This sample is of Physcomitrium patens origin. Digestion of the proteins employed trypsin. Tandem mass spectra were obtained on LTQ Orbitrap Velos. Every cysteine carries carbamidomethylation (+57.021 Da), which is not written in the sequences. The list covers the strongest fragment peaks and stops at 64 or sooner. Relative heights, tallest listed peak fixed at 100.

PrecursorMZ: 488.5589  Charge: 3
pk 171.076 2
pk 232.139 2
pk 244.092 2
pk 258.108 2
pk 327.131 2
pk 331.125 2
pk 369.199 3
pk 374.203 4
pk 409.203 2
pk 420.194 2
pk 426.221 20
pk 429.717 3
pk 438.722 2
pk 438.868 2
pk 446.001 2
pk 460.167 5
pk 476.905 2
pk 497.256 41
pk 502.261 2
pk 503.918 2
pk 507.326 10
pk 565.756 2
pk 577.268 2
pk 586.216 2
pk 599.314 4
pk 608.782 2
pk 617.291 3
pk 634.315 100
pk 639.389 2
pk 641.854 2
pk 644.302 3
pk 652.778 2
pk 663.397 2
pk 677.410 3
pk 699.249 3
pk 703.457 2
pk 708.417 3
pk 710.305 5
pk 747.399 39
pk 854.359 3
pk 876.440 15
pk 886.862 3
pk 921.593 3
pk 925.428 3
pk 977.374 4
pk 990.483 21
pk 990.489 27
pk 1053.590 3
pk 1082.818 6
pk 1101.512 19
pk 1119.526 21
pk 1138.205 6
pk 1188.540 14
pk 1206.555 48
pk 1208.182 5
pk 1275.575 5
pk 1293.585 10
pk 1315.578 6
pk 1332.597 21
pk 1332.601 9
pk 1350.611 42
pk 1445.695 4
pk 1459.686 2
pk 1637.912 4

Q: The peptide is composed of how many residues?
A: It contains 14 residues.

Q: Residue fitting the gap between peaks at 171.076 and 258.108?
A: Measured gap 87.032 versus residue mass 87.032: a match to serine (S).

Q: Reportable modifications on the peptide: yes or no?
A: Yes. Modification(s): acetylation on the N-terminus.

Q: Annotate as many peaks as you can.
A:
232.139 y2 +GR
369.199 y3 +H
426.221 y4 +G
497.256 y5 +A
634.315 y6 +H
747.399 y7 +I
374.203 y7^2
876.440 y8 +E
438.722 y8^2
990.489 y9 +N
1119.526 y10 +E
1206.555 y11 +S
1293.585 y12 +S
1350.611 y13 +G
171.076 b2 +(+42.01)-AG
258.108 b3 +S
617.291 y6-17
429.717 y8-18^2
1101.512 y10-18
1188.540 y11-18
1275.575 y12-18
1332.601 y13-18
327.131 b4-18
699.249 b7-18
244.092 EN internal
331.125 SEN internal
460.167 SENE internal

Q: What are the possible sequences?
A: (+42.01)-AGSSENEIHAGHGR
Reliability: firm, 99%

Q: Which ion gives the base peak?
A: m/z 634.315 represents y6, namely the last 6 residues (HAGHGR), charge 1+.

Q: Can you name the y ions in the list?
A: y2, y3, y4, y5, y6, y7, y8, y9, y10, y11, y12 and y13.

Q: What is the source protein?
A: DUF4704 domain-containing protein (LOC112285942, A0A2K1K6S9), residues 2 to 15.

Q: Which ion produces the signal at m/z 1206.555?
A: Peak at m/z 1206.555, assigned y11: the last 11 residues (SENEIHAGHGR), charge 1+.